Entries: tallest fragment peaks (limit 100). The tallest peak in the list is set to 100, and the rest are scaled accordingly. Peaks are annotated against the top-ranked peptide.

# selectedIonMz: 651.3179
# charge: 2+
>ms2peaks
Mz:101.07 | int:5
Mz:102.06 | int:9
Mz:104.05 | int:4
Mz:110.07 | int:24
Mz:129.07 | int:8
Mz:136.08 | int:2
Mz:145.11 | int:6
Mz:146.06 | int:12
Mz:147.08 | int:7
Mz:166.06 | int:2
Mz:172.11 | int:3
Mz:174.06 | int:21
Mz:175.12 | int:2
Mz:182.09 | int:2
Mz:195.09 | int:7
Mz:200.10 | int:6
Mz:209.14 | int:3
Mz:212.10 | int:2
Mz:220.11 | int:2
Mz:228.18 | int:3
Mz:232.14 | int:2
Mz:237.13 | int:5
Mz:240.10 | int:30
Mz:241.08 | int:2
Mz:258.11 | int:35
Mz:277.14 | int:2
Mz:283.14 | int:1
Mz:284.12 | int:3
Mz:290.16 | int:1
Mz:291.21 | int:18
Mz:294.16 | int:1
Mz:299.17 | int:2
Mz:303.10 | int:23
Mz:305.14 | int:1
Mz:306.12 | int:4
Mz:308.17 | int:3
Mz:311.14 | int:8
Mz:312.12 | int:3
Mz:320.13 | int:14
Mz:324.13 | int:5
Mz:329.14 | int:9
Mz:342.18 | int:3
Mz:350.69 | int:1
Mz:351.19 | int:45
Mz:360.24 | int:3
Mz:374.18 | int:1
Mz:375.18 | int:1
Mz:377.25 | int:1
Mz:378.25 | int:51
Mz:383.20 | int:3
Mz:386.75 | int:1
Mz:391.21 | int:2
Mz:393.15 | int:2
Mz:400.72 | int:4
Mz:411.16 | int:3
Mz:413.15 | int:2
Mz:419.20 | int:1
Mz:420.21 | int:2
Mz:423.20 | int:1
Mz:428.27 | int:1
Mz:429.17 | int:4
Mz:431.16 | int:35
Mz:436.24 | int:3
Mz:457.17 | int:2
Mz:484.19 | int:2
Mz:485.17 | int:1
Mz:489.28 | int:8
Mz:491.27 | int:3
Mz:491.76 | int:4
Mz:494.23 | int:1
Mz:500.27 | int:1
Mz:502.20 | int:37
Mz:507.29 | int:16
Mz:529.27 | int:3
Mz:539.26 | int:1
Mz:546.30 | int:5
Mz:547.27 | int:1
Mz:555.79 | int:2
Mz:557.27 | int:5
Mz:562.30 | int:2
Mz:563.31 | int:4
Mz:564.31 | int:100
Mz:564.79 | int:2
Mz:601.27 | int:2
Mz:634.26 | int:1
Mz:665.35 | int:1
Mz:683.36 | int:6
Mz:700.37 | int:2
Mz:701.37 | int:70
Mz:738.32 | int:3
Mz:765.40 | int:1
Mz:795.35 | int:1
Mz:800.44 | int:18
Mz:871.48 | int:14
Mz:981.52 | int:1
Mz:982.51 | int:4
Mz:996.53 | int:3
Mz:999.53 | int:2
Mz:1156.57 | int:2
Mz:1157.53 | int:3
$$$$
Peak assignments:
ion	m/z
y1	291.21
y2	378.25
y3	507.29
y4	564.31
y5	701.37
y5^2+	351.19
y6	800.44
y6^2+	400.72
y7	871.48
y7^2+	436.24
y8	999.53
y8^2+	500.27
y9^2+	564.79
b1	174.06
b2	303.10
b3	431.16
b4	502.20
b5	601.27
b6	738.32
b7	795.35
y2-18	360.24
y3-18	489.28
y4-18	546.30
y5-18	683.36
y5-18^2+	342.18
y8-18	981.52
y8-17	982.51
y8-18^2+	491.27
y8-17^2+	491.76
y9-18^2+	555.79
b3-18	413.15
b4-18	484.19
b4-17	485.17
a1	146.06
internal-QA-28	172.11
internal-HG	195.09
internal-QA	200.10
internal-VH-28	209.14
internal-VH	237.13
internal-EQ-18	240.10
internal-EQ	258.11
internal-VHG	294.16
internal-QAV	299.17
internal-HGE-18	306.12
internal-AVH	308.17
internal-EQA-18	311.14
internal-HGE	324.13
internal-EQA	329.14
internal-HGES	411.16
internal-VHGE	423.20
imm. Q	101.07
imm. E	102.06
imm. M	104.05
imm. H	110.07
tag ion	145.11
First choice: (ac)-MEQAVHGESK(itraq4)
Estimated probability: 0.99
Elemental formula: C51[13C]3H88N15[15N]O19S; Precursor mass error: +0.7 ppm; Bonds covered: 9 of 9; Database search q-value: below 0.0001; Organism: Mus musculus; Neutral mass: 1300.621 Da

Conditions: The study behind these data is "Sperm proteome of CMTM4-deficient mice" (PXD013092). The sample is from Mus musculus. Cmtm4 knockout mice made by CRISPR-Cas9 show male infertility. Sperm proteins from pooled knockout and wild-type mice were compared by iTRAQ-labelled quantitative proteomics. Conditions of this sample: material: sperm; itraq mix: Cmtm4 knockout and wild type. The digest was prepared with trypsin. For these measurements the instrument was Q Exactive.